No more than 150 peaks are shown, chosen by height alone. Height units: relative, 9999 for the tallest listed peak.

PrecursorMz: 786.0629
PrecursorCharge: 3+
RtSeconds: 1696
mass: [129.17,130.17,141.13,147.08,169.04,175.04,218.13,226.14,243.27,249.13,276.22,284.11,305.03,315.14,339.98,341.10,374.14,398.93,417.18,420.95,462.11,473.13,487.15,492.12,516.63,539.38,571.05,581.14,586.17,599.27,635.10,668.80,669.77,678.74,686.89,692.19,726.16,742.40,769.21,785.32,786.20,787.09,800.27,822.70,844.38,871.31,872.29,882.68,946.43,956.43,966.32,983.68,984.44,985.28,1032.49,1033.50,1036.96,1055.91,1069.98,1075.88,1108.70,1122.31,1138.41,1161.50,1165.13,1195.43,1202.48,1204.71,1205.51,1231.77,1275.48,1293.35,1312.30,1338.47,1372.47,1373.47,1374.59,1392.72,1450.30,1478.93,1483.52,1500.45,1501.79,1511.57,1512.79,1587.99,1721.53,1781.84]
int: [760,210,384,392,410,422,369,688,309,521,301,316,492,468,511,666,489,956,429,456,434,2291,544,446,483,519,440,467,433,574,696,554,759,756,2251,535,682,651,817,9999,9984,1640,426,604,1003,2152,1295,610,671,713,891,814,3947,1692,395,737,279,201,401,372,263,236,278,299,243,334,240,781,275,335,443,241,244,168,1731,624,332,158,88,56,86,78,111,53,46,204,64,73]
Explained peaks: 147.08 -> y(1); 218.13 -> y(2); 305.03 -> y(3); 374.14 -> b(4); 473.13 -> y(5); 516.63 -> y(11)++; 581.14 -> b(7)-H2O; 586.17 -> y(6); 599.27 -> b(7); 686.89 -> y(15)++; 822.70 -> y(18)++; 844.38 -> y(9); 871.31 -> b(11); 872.29 -> b(11) isotope; 956.43 -> a(12); 966.32 -> b(12)-H2O; 984.44 -> b(12); 985.28 -> b(12) isotope; 1032.49 -> y(11); 1069.98 -> b(25)++; 1275.48 -> y(14); 1372.47 -> y(15); 1373.47 -> y(15) isotope
Potential peptides:
- KTGSPGAGGTGIPAGN[+0.9840]STGNSLPASAK (0.45)
- KTGSPGAGGTGIPAGNSTGN[+0.9840]SLPASAK (0.35)
Measured neutral mass: 2355.167 Da

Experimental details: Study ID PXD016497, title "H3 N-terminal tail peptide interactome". This one is from Xenopus laevis. Sample conditions: material: egg extract; extract: biotinylated H3.3 N-terminal tail peptide pull-down, streptavidin beads. Cleaved with trypsin. For these measurements the instrument was Orbitrap Fusion and fragmentation was done by HCD. Fragment m/z values are accurate only to about 0.5.